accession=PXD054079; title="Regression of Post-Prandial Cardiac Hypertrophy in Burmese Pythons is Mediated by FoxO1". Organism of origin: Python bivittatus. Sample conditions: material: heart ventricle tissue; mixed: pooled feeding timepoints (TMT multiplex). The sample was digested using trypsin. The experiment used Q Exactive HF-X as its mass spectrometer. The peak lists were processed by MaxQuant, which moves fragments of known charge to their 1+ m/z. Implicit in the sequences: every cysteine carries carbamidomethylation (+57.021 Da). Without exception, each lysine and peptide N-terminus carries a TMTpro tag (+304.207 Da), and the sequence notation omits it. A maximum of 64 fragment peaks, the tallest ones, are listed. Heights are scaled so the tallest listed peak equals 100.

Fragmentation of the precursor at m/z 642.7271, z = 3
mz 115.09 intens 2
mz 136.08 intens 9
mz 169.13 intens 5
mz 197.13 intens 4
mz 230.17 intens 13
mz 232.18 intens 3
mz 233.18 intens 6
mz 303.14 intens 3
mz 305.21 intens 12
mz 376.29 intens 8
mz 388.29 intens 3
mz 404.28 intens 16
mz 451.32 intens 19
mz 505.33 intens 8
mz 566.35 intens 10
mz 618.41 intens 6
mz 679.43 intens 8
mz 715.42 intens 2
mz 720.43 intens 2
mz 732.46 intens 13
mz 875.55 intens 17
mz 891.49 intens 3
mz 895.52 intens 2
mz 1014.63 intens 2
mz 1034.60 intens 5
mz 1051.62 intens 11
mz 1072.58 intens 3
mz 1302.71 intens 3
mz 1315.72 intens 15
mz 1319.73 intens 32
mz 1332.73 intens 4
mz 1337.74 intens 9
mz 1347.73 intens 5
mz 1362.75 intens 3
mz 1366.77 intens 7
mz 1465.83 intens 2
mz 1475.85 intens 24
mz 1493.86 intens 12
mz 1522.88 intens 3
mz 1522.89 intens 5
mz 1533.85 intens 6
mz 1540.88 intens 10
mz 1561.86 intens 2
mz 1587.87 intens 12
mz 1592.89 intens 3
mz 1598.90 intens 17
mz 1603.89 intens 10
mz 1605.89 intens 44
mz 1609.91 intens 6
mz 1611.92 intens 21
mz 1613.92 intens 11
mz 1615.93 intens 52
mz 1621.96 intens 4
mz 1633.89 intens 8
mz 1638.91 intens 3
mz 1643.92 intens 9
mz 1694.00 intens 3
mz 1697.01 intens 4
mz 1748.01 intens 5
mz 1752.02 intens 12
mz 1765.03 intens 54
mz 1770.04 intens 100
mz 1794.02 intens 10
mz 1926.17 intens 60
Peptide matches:
- VTLNYRPVIDK | 99%
Mods: only the fixed ones
Chemical formula: C76[13C]14H150N18[15N]4O23
Error: -0.0 ppm
Share of listed intensity explained: 30%
Backbone bonds with an ion: 9 of 10
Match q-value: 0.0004
Organism: Python bivittatus
Neutral mass: 1925.159 Da
Annotation:
imm Y	136.08
cleaved tag	305.21
a1	376.29
b1	404.28
y1	451.32
b2	505.33
y2	566.35
b3	618.41
y3	679.43
b4	732.46
y5	875.55
b5	895.52
y6-NH3	1014.63
b6-NH3	1034.60
b6	1051.62
b10	1475.85
y10	1522.89
precursor	1926.17